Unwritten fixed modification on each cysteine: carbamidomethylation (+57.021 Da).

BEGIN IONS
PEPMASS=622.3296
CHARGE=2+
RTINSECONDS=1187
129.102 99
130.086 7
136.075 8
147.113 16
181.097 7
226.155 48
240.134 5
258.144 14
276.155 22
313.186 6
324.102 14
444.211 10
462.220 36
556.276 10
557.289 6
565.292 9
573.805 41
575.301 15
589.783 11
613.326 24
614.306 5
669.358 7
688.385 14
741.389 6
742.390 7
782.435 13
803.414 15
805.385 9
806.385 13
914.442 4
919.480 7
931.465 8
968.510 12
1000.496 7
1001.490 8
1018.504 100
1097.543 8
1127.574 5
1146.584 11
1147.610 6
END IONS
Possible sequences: {"PKSQDLIGEEK": "99%"}
Modified residues: none; Calculated monoisotopic mass: 1242.6456 Da; Precursor mass error: -0.8 ppm; Share of listed intensity explained: 85%; Bonds covered: 9 of 10; Precursor neutral mass: 1242.645 Da; Residues whose order the peaks leave open: G8-E9
Fragment assignments:
ion	m/z
y1-H2O	129.102
y1-NH3	130.086
y1	147.113
b2	226.155
y2-H2O	258.144
y2	276.155
b3	313.186
y4-H2O	444.211
y4	462.220
b5	556.276
y5-H2O	557.289
y10-NH3 2+	565.292
y10 2+	573.805
y5	575.301
precursor-H2O 2+	613.326
b6	669.358
y6	688.385
b7	782.435
y7	803.414
y8-NH3	914.442
y8	931.465
b9	968.510
y9-H2O	1000.496
y9-NH3	1001.490
y9	1018.504
b10	1097.543
y10	1146.584

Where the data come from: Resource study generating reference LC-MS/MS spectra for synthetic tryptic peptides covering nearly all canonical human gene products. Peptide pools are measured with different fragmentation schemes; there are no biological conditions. Sample details: run type: standard. MS2 fragmentation method: HCD. The peptides are synthetic standards.